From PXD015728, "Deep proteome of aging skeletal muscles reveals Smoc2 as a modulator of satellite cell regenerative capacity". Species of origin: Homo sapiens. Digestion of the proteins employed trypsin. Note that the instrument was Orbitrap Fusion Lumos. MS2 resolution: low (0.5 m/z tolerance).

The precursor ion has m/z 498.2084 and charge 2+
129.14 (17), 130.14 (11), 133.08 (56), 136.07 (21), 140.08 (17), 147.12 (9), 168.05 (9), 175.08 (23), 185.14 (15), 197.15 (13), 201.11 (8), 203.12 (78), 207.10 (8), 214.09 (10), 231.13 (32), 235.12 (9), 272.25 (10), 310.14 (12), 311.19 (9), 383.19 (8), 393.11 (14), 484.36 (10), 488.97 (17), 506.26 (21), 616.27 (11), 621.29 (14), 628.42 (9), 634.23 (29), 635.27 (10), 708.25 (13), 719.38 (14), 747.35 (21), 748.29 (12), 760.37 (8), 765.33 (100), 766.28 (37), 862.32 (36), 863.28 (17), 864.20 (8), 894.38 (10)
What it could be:
1. TEGSDLCDR (0.99)
Mods: none
Molecular formula: C37H62N12O18S
Error: -0.3 ppm
Cleavages seen: 7 of 8
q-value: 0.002
Observed mass: 994.402 Da
Residues the ladder does not order: C7-D8
Labelled peaks:
129.14 17 ?
130.14 11 ?
133.08 56 ?
136.07 21 ?
140.08 17 ?
147.12 9 ?
168.05 9 ?
175.08 23 y1
185.14 15 ?
197.15 13 ?
201.11 8 ?
203.12 78 a2
207.10 8 ?
214.09 10 ?
231.13 32 b2
235.12 9 ?
272.25 10 ?
310.14 12 ?
311.19 9 ?
383.19 8 y7^2
393.11 14 y3
484.36 10 ?
488.97 17 ?
506.26 21 y4
616.27 11 ?
621.29 14 y5
628.42 9 ?
634.23 29 ?
635.27 10 ?
708.25 13 y6
719.38 14 ?
747.35 21 y7-H2O
748.29 12 ?
760.37 8 ?
765.33 100 y7
766.28 37 y7 M+1
862.32 36 ?
863.28 17 ?
864.20 8 ?
894.38 10 y8